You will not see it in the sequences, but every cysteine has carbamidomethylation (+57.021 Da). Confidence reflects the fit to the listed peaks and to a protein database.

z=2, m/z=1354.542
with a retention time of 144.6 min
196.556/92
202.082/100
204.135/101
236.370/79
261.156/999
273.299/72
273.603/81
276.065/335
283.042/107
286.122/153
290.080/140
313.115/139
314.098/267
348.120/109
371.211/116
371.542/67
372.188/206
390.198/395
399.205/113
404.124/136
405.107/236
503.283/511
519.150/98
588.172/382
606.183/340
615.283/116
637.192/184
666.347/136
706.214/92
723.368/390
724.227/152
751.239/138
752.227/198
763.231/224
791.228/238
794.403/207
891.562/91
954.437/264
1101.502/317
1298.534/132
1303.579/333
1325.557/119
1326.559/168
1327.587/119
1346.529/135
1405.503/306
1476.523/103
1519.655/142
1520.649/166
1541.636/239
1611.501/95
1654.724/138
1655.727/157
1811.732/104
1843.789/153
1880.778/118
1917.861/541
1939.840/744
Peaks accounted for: 204.135 y2; 261.156 y3; 390.198 y4; 503.283 y5; 666.347 y6; 723.368 y7; 794.403 y8; 954.437 y9; 1101.502 y10; 1303.579 y12; 1541.636 y14; 1654.724 y15; 1939.840 y18; 276.065 b2; 405.107 b3; 519.150 b4; 606.183 b5; 1405.503 b12; 372.188 y4-H2O; 588.172 b5-H2O; 751.239 b6-H2O; 752.227 b6-NH3; 202.082 internal NS; 286.122 internal PGM; 290.080 internal CE; 399.205 internal PGMI; 404.124 internal CEN; 1655.727 y15 13C
Sequence: DCENSYPGMITDAMFCAGYLEGGK with a sodium ion in place of a proton (+21.982 Da); the site is not settled
Certainty: high, 90%
Other possibilities: none

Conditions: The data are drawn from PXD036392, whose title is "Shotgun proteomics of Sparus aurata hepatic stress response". organism=Sparus aurata. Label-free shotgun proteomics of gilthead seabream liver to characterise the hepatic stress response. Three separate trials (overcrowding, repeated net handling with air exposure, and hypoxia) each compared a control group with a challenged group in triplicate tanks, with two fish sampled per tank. The digestion used trypsin. Run on Q Exactive.